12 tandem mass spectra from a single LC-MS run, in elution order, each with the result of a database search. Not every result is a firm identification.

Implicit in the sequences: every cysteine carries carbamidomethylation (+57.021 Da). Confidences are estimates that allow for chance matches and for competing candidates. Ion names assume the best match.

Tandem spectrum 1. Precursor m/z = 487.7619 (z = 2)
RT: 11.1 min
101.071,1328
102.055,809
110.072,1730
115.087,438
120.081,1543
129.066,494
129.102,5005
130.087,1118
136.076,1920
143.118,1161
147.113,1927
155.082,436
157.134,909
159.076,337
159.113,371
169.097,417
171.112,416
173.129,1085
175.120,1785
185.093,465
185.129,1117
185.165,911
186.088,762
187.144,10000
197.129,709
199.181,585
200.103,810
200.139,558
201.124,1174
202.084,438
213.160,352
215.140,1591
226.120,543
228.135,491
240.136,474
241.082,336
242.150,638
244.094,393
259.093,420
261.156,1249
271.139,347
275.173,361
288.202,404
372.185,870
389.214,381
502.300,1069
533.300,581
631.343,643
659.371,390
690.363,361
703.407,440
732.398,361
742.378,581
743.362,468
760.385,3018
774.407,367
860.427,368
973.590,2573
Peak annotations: [(147.11, "y1 +K"), (261.16, "y2 +N"), (389.21, "y3 +Q"), (502.30, "y4 +L"), (631.34, "y5 +E"), (760.39, "y6 +E"), (215.14, "b2 +TI"), (129.10, "y1-H2O"), (130.09, "y1-NH3"), (372.19, "y3-NH3"), (742.38, "y6-H2O"), (743.36, "y6-NH3"), (197.13, "b2-H2O"), (187.14, "a2"), (101.07, "immonium Q"), (102.06, "immonium E")]
Proposed sequence: TIEELQNK
Confidence in the match: 0.98
Mods: none | Neutral mass: 973.509 Da

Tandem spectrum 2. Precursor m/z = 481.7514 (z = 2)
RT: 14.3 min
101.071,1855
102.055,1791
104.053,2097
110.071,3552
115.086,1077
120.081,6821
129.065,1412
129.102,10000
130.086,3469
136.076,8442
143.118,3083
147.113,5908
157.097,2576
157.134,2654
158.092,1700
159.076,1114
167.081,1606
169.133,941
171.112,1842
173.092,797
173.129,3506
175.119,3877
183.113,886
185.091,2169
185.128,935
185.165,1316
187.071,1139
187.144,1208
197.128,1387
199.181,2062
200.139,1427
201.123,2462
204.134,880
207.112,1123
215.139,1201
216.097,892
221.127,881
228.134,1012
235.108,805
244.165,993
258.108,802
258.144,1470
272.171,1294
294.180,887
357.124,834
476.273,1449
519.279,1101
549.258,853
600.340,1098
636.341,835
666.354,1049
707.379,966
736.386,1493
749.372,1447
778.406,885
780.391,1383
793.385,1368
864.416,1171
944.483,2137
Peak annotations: none
Proposed sequence: unknown
Neutral mass: 961.488 Da

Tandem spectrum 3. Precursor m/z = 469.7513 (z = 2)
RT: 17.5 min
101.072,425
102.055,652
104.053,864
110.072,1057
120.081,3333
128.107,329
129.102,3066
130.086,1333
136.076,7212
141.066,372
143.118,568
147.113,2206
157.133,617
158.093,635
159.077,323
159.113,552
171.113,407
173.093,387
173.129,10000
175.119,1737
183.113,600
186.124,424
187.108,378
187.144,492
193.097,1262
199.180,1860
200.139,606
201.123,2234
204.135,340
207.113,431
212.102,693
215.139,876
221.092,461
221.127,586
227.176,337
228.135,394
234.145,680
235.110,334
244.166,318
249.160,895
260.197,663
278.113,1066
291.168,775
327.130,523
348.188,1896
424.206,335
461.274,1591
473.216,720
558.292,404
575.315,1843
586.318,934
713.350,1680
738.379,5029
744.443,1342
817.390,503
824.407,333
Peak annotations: [(147.11, "y1 +K"), (234.15, "y2 +S"), (291.17, "y3 +G"), (348.19, "y4 +G"), (461.27, "y5 +L"), (575.32, "y6 +N"), (738.38, "y7 +Y"), (201.12, "b2 +SL"), (129.10, "y1-H2O"), (130.09, "y1-NH3"), (558.29, "y6-NH3"), (183.11, "b2-H2O"), (173.13, "a2"), (143.12, "internal LG-CO"), (171.11, "internal LG"), (200.14, "internal NL-CO"), (228.14, "internal NL"), (278.11, "internal YN"), (136.08, "immonium Y")]
Proposed sequence: SLYNLGGSK
Confidence in the match: 0.99
Mods: none | Neutral mass: 937.488 Da

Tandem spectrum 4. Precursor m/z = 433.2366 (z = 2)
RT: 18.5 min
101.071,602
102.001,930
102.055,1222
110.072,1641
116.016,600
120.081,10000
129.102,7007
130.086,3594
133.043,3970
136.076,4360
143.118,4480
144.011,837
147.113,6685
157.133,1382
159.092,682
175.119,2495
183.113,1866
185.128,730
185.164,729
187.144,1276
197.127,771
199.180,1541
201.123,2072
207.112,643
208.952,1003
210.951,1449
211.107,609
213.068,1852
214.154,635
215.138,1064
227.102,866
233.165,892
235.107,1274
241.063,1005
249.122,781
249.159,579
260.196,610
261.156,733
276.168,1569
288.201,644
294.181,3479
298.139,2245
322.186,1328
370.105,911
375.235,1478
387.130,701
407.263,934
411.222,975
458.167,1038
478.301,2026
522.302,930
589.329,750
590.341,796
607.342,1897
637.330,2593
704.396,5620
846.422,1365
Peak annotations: none
Proposed sequence: unidentified
Neutral mass: 864.459 Da

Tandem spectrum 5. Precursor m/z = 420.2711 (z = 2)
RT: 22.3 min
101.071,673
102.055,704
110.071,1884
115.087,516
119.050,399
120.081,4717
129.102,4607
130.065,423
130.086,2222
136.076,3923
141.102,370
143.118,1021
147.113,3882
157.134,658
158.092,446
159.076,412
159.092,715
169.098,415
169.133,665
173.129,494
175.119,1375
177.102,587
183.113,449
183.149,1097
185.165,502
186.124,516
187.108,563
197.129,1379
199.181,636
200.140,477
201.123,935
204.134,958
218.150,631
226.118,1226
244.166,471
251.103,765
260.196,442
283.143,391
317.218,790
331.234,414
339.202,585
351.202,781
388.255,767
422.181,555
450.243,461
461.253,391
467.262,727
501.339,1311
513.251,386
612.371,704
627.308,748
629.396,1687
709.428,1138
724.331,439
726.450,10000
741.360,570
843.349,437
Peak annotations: [(147.11, "y1 +K"), (260.20, "y2 +L"), (388.26, "y3 +Q"), (501.34, "y4 +L"), (629.40, "y5 +Q"), (726.45, "y6 +P"), (339.20, "b3 +IPQ"), (129.10, "y1-H2O"), (130.09, "y1-NH3"), (612.37, "y5-NH3"), (709.43, "y6-NH3"), (183.15, "a2"), (467.26, "internal PQLQ"), (101.07, "immonium Q")]
Proposed sequence: IPQLQLK
Confidence in the match: 0.98
Mods: none | Neutral mass: 838.528 Da

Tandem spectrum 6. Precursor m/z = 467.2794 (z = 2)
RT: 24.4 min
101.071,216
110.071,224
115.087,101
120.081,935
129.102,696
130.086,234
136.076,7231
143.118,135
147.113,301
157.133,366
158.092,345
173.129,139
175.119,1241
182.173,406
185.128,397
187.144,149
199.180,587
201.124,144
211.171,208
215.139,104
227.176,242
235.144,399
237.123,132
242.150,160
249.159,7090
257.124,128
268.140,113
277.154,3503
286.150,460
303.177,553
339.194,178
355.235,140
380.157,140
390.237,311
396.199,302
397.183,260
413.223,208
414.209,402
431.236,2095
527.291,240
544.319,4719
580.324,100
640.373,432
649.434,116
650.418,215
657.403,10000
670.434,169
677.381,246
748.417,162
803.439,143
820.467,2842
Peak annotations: [(147.11, "y1 +K"), (544.32, "y4 +HLF"), (657.40, "y5 +L"), (820.47, "y6 +Y"), (277.15, "b2 +LY"), (390.24, "b3 +L"), (527.29, "b4 +H"), (640.37, "b5 +L"), (129.10, "y1-H2O"), (130.09, "y1-NH3"), (803.44, "y6-NH3"), (249.16, "a2"), (414.21, "internal YLH"), (110.07, "immonium H"), (120.08, "immonium F"), (136.08, "immonium Y")]
Proposed sequence: LYLHLFK
Confidence in the match: 0.75
Other possibilities: another sequence or form (confidence 0.25)
Neutral mass: 932.544 Da

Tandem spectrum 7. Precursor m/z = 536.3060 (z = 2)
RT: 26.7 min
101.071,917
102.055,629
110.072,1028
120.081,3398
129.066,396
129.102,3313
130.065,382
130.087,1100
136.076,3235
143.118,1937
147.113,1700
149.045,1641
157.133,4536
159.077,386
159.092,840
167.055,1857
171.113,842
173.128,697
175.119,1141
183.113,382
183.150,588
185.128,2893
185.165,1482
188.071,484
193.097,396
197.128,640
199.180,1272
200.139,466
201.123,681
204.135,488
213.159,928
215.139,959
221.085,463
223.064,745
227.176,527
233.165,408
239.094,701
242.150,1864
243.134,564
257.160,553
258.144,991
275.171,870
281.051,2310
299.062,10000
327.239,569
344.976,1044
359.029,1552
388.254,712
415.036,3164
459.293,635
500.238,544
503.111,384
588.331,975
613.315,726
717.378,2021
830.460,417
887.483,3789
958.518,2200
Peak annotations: [(147.11, "y1 +K"), (204.14, "y2 +G"), (275.17, "y3 +A"), (388.25, "y4 +L"), (459.29, "y5 +A"), (588.33, "y6 +E"), (958.52, "y9 +EQL"), (243.13, "b2 +LE"), (613.32, "b5 +QLE"), (129.10, "y1-H2O"), (130.09, "y1-NH3"), (257.16, "y3-H2O"), (258.14, "y3-NH3"), (215.14, "a2"), (101.07, "immonium Q"), (102.06, "immonium E")]
Proposed sequence: LEQLEALAGK
Confidence in the match: 0.90
Mods: none | Neutral mass: 1070.597 Da

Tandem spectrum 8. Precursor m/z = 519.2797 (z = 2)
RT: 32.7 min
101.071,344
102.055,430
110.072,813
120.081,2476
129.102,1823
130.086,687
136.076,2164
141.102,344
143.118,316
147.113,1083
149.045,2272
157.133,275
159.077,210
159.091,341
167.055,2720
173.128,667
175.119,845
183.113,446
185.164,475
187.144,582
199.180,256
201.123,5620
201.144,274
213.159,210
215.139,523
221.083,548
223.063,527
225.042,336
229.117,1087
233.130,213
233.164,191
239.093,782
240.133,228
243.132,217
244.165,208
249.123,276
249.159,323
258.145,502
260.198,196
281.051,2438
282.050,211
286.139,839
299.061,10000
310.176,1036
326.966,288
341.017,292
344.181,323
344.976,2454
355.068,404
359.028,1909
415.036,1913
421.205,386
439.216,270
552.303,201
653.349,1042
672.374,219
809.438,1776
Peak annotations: none
Proposed sequence: no reliable match
Neutral mass: 1036.545 Da

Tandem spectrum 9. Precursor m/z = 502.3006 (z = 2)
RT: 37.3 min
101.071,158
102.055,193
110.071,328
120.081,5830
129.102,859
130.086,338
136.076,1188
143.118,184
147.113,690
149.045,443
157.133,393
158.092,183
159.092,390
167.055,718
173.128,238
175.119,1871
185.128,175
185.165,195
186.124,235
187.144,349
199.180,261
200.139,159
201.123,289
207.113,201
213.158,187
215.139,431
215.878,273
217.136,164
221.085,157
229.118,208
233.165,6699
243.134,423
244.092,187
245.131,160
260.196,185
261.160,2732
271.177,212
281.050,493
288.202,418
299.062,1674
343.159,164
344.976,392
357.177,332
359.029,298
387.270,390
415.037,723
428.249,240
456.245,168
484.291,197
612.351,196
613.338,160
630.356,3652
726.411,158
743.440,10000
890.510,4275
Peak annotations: [(175.12, "y1 +R"), (288.20, "y2 +I"), (387.27, "y3 +V"), (630.36, "y5 +EN"), (743.44, "y6 +L"), (890.51, "y7 +F"), (261.16, "b2 +IF"), (158.09, "y1-NH3"), (271.18, "y2-NH3"), (484.29, "y4-NH3"), (612.35, "y5-H2O"), (726.41, "y6-NH3"), (233.17, "a2"), (185.17, "internal VI-CO"), (213.16, "internal VI"), (215.14, "internal LE-CO"), (243.13, "internal LE"), (244.09, "internal EN"), (343.16, "internal ENV"), (357.18, "internal LEN"), (456.25, "internal LENV"), (102.06, "immonium E"), (120.08, "immonium F")]
Proposed sequence: IFLENVIR
Confidence in the match: 0.90
Mods: none | Neutral mass: 1002.587 Da

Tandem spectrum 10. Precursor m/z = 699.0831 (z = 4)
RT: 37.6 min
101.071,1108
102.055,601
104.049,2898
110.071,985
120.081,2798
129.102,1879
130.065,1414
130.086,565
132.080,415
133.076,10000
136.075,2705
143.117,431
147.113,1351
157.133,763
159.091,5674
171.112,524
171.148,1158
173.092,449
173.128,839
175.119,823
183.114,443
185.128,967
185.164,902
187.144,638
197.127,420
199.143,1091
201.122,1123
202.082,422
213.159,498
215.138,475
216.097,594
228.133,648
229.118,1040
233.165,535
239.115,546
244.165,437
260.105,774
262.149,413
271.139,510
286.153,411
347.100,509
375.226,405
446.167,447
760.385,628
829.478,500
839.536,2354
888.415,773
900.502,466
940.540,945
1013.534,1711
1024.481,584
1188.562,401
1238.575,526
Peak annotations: none
Proposed sequence: unknown
Neutral mass: 2792.303 Da

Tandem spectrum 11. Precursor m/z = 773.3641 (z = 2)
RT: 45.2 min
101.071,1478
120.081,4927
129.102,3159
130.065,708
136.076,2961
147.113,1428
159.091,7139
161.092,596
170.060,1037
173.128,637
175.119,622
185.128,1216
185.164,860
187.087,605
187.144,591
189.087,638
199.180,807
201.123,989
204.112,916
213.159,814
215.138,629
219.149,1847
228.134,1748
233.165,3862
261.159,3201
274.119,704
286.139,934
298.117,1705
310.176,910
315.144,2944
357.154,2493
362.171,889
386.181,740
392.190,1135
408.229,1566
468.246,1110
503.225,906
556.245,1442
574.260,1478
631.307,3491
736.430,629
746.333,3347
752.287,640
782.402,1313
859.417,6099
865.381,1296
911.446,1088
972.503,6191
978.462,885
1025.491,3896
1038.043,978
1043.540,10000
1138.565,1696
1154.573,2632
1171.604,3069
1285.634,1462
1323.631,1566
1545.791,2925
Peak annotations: none
Proposed sequence: none found
Neutral mass: 1544.714 Da

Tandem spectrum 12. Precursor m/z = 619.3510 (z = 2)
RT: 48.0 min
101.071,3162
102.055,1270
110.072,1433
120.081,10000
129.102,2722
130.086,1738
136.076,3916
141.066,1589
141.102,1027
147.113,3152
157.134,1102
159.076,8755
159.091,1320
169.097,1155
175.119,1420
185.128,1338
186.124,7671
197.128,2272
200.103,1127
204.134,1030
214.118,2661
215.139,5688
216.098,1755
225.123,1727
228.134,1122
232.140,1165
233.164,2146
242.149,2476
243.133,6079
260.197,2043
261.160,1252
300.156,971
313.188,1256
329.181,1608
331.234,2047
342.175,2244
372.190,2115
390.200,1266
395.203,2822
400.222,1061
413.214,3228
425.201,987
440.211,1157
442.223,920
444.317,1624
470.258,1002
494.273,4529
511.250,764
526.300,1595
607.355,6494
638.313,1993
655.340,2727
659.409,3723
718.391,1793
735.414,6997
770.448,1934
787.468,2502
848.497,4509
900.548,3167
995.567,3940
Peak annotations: [(175.12, "y1 +R"), (232.14, "y2 +G"), (395.20, "y3 +Y"), (735.41, "y6 +LLN"), (848.50, "y7 +L"), (995.57, "y8 +F"), (243.13, "b2 +LE"), (390.20, "b3 +F"), (718.39, "y6-NH3"), (225.12, "b2-H2O"), (372.19, "b3-H2O"), (215.14, "a2"), (102.06, "immonium E"), (120.08, "immonium F"), (136.08, "immonium Y")]
Proposed sequence: LEFLLLNYGR
Confidence in the match: 0.85
Other possibilities: another sequence or form (confidence 0.15)
Mods: none | Neutral mass: 1236.687 Da

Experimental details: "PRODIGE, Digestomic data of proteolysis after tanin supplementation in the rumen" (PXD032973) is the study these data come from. Species sampled: Medicago x varia. Peptides were produced with trypsin as the protease.